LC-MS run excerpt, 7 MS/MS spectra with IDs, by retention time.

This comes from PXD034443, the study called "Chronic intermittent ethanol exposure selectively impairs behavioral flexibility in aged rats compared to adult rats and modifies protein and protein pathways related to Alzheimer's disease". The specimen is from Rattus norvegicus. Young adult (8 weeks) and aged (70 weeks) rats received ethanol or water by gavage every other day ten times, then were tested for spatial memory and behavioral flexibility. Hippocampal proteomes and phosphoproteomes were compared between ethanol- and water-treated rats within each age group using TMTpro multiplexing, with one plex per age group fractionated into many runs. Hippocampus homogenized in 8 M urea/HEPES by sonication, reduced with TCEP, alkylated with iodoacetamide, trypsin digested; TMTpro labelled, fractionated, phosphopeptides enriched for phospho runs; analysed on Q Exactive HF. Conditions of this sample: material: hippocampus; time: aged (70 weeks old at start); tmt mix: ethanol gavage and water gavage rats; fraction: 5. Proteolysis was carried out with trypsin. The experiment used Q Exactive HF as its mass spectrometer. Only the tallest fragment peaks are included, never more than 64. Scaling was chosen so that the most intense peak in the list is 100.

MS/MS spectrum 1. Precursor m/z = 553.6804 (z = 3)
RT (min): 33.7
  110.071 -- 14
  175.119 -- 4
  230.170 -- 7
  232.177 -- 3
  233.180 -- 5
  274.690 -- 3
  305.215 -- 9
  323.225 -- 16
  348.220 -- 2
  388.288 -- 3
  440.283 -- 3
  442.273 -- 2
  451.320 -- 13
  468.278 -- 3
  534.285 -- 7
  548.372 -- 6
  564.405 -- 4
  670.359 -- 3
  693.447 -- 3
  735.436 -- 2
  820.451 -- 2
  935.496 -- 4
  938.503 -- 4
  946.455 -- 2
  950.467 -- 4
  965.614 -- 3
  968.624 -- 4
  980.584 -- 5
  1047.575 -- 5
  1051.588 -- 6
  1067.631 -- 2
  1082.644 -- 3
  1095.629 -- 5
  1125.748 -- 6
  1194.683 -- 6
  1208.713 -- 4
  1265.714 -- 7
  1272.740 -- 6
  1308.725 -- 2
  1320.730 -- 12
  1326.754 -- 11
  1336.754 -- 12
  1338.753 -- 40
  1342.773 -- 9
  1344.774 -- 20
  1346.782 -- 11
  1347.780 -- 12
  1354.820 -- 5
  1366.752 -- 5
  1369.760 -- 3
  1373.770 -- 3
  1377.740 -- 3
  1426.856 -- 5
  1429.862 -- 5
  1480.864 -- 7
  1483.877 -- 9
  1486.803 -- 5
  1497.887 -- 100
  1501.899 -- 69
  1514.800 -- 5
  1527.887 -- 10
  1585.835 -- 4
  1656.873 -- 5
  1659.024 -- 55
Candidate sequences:
* [TMTpro]-GGDK[TMTpro]ELK[TMTpro] (confidence 0.90)
Molecular formula: C55[13C]21H130N12[15N]6O21 | Error: +0.6 ppm | Bonds covered: 4 of 6 | Measured neutral mass: 1658.019 Da
What each peak is: tag ion = 305.215; y1 = 451.320; b3 = 534.285; y2 = 564.405; y3 = 693.447; a5 = 1067.631; b5 = 1095.629; y4 = 1125.748; b6 = 1208.713; p = 1659.024

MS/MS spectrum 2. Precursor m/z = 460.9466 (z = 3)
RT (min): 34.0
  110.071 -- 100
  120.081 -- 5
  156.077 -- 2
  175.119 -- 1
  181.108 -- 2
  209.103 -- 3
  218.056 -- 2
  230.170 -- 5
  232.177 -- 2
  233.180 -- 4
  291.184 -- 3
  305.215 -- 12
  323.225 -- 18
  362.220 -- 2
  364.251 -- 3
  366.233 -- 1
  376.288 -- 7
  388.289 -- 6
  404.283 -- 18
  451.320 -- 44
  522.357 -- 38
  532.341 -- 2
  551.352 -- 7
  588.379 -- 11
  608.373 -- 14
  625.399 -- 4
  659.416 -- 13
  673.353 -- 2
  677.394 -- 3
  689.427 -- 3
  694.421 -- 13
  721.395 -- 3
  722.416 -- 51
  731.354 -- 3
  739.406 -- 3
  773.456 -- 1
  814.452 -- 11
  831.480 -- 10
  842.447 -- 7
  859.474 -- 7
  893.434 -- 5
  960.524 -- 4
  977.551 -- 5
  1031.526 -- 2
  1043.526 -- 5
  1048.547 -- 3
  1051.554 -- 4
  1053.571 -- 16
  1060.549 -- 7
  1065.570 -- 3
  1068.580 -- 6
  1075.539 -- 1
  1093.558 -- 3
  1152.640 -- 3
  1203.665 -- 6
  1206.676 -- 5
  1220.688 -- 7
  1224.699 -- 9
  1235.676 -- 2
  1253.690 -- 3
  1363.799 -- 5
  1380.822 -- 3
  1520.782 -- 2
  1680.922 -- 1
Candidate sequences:
* [TMTpro]-VFGNHAK[TMTpro] (confidence 0.99)
Molecular formula: C51[13C]14H103N13[15N]4O15 | Error: +0.7 ppm | Bonds covered: 6 of 6 | Measured neutral mass: 1379.818 Da
What each peak is: immonium H = 110.071; immonium F = 120.081; HA-CO internal = 181.108; HA internal = 209.103; tag ion = 305.215; a1 = 376.288; b1 = 404.283; y1 = 451.320; y2 = 522.357; b2 = 551.352; b3 = 608.373; y3 = 659.416; a4 = 694.421; b4 = 722.416; y4 = 773.456; a5 = 831.480; b5-NH3 = 842.447; b5 = 859.474; y6-NH3 = 960.524; y6 = 977.551; p = 1380.822

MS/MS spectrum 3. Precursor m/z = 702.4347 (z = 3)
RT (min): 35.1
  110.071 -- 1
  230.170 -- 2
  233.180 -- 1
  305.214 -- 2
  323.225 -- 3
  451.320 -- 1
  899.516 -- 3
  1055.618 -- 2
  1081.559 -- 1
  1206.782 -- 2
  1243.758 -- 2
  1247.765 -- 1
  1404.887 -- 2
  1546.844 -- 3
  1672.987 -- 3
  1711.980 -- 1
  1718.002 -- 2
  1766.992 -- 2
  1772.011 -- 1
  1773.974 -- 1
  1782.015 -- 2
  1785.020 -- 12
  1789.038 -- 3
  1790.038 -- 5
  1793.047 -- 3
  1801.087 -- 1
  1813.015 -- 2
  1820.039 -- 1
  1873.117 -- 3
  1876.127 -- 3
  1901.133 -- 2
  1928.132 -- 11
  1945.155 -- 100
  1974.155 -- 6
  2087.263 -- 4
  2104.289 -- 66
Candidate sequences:
* [TMTpro]-K[TMTpro]ALERPYTSK[TMTpro] (confidence 0.90)
Molecular formula: C77[13C]21H164N18[15N]6O25 | Error: -0.2 ppm | Bonds covered: 3 of 9 | Measured neutral mass: 2104.282 Da
What each peak is: tag ion = 305.214; y1 = 451.320; y5 = 899.516; y6 = 1055.618; b5 = 1206.782

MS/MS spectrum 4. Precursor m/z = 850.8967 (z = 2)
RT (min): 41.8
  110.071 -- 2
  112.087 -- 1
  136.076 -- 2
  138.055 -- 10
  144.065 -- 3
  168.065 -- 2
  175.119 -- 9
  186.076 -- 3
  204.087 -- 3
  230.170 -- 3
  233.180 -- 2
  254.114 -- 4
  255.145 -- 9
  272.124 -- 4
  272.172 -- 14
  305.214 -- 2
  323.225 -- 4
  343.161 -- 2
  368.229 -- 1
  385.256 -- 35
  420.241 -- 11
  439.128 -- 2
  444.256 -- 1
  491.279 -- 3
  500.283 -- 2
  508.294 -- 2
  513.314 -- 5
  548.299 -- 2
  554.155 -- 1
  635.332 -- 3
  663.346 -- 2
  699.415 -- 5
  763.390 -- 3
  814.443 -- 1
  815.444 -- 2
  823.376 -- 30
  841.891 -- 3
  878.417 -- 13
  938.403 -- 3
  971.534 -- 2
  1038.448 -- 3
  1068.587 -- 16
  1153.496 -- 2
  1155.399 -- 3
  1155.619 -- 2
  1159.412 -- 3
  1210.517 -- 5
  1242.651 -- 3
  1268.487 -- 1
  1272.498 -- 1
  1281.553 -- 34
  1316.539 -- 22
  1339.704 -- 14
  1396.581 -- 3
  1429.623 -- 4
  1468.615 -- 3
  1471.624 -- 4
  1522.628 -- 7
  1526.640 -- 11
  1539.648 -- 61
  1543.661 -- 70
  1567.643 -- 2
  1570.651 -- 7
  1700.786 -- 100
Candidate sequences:
* [TMTpro]-DAGSQDC[Carbamidomethyl]YDIPR (confidence 0.99)
Molecular formula: C64[13C]7H110N18[15N]2O26S | Error: -0.5 ppm | Bonds covered: 11 of 11 | Measured neutral mass: 1699.779 Da
What each peak is: immonium R-NH3 = 112.087; immonium Y = 136.076; y1 = 175.119; y2-NH3 = 255.145; y2 = 272.172; tag ion = 305.214; y3-NH3 = 368.229; y3 = 385.256; b1 = 420.241; DC[Carbamidomethyl]Y internal = 439.128; b2 = 491.279; y4 = 500.283; b3 = 548.299; DC[Carbamidomethyl]YD internal = 554.155; b4 = 635.332; y5 = 663.346; b5 = 763.390; y6 = 823.376; p-H2O++ = 841.891; b6 = 878.417; y7 = 938.403; b7 = 1038.448; y9 = 1153.496; y10 = 1210.517; y11 = 1281.553; b9 = 1316.539; b10 = 1429.623; p = 1700.786

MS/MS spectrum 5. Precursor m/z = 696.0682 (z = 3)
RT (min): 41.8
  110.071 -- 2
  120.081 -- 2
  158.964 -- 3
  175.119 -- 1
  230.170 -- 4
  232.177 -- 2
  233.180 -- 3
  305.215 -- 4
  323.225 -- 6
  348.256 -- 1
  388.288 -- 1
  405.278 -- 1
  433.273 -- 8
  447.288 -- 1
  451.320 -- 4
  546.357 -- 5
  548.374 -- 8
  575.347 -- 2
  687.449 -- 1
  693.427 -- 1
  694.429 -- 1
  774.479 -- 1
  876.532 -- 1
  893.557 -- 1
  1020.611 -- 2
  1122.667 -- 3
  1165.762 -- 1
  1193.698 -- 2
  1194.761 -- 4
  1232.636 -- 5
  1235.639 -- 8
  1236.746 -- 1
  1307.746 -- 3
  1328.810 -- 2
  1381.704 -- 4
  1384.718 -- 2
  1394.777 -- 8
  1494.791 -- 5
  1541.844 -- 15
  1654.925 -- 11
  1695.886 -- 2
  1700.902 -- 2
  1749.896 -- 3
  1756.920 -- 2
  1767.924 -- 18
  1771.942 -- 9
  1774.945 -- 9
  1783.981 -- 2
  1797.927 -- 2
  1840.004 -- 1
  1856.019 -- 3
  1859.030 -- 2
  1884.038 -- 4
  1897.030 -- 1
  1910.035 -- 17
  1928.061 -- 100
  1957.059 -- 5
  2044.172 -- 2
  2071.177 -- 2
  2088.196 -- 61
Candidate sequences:
* [TMTpro]-QIFSNATQTSRPK[TMTpro] (confidence 0.90)
Molecular formula: C79[13C]14H154N22[15N]4O27 | Error: -0.0 ppm | Bonds covered: 6 of 12 | Measured neutral mass: 2085.183 Da
What each peak is: immonium F = 120.081; tag ion = 305.215; a1 = 405.278; b1 = 433.273; y1 = 451.320; b2 = 546.357; y2 = 548.374; y3-NH3 = 687.449; b3 = 693.427; y4-NH3 = 774.479; y6 = 1020.611

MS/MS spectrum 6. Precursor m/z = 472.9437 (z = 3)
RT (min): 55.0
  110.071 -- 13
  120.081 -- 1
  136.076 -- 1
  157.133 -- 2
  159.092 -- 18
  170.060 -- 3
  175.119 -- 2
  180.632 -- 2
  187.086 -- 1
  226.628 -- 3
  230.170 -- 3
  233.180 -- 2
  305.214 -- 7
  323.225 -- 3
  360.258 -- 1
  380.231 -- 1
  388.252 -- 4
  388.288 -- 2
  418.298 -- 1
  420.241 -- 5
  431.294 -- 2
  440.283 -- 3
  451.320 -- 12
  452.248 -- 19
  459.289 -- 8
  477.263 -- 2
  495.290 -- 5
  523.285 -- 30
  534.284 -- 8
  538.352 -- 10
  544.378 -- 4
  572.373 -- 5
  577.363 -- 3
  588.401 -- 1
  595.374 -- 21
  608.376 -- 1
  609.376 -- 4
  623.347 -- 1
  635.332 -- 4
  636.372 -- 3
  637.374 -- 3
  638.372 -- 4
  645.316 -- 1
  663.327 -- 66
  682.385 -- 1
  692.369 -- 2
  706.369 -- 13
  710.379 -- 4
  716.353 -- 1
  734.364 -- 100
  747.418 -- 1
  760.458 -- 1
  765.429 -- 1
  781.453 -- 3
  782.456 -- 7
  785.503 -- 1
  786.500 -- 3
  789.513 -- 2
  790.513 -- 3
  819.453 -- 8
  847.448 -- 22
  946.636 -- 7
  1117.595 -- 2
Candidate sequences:
* [TMTpro]-M[Oxidation]AIWGSK[TMTpro] (confidence 0.99)
Molecular formula: C52[13C]14H107N11[15N]4O16S | Error: +0.0 ppm | Bonds covered: 6 of 6 | Measured neutral mass: 1415.809 Da
What each peak is: immonium W = 159.092; tag ion = 305.214; y1 = 451.320; b1 = 452.248; b2-CH4SO = 459.289; a2 = 495.290; b2 = 523.285; y2 = 538.352; b3-CH4SO = 572.373; y3-H2O = 577.363; y3 = 595.374; a3 = 608.376; b3 = 636.372; y4 = 781.453

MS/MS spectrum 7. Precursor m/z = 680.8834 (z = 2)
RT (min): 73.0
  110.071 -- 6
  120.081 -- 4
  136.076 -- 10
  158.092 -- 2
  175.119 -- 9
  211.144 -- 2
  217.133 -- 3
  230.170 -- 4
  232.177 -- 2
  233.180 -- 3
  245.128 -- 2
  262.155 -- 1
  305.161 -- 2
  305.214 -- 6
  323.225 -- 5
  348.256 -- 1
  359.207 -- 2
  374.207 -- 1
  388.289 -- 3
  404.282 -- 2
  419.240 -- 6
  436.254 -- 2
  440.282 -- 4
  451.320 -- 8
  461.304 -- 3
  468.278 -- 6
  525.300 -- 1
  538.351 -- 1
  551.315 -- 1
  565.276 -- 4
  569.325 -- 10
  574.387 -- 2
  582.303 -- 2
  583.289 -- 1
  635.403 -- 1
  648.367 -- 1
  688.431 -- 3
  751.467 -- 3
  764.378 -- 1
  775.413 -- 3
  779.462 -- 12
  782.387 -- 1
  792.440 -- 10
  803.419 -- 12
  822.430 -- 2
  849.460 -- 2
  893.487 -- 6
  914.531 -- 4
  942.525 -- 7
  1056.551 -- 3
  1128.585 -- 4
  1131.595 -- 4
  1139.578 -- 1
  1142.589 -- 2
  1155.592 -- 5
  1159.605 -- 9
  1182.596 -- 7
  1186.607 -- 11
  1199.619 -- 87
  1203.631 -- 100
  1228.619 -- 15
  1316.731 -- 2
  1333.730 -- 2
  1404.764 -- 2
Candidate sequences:
* [TMTpro]-YTPLYPFR (confidence 0.99)
Molecular formula: C61[13C]7H98N12[15N]2O15 | Error: +0.8 ppm | Bonds covered: 5 of 7 | Measured neutral mass: 1359.752 Da
What each peak is: immonium F = 120.081; immonium Y = 136.076; y1-NH3 = 158.092; y1 = 175.119; y2-NH3 = 305.161; tag ion = 305.214; PLY internal = 374.207; y3 = 419.240; a1 = 440.282; b1 = 468.278; b2-H2O = 551.315; y4-NH3 = 565.276; b2 = 569.325; y4 = 582.303; b3-H2O = 648.367; a4 = 751.467; y6-NH3 = 775.413; b4 = 779.462; y6 = 792.440; y7 = 893.487; a5 = 914.531; b5 = 942.525